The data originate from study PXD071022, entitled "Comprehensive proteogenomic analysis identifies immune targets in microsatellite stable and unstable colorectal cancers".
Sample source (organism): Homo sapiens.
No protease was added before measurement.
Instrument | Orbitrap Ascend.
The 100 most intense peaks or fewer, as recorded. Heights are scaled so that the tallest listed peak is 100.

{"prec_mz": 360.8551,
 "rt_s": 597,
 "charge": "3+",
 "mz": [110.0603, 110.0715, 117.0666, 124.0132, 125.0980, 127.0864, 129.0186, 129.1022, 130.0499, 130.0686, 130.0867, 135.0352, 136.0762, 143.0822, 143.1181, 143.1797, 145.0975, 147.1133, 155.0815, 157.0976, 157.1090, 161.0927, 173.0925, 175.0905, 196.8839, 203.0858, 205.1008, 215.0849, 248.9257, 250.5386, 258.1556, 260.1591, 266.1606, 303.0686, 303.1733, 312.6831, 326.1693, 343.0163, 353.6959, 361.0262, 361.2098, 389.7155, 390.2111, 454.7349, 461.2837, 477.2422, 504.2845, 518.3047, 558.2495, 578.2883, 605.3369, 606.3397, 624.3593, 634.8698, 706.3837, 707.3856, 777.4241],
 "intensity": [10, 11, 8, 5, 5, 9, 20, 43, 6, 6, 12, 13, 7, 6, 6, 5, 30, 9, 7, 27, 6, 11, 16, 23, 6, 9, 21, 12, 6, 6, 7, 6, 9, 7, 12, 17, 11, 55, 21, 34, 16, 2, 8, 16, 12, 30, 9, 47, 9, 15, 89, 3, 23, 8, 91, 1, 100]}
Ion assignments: 147.1133 y1 +K, 461.2837 y4 +SAR, 518.3047 y5 +G, 605.3369 y6 +S, 303.1733 y6^2, 706.3837 y7 +T, 353.6959 y7^2, 777.4241 y8 +A, 454.7349 y9^2 +M, 173.0925 b2 +AT, 129.1022 y1-H2O, 130.0867 y1-NH3, 155.0815 b2-H2O, 145.0975 a2, 175.0905 int MA-CO, 203.0858 int MA, 606.3397 y6 isotope, 707.3856 y7 isotope
Candidate sequences:
1. ATMATSGSARK (99%)
Modifications: none
Molecular formula: C42H77N15O16S
Calculated mass: 1079.5393 Da
Error: +3.8 ppm
Matched intensity: 53%
Bond coverage: 7 of 10
Protein's organism: Homo sapiens
Measured neutral mass: 1079.543 Da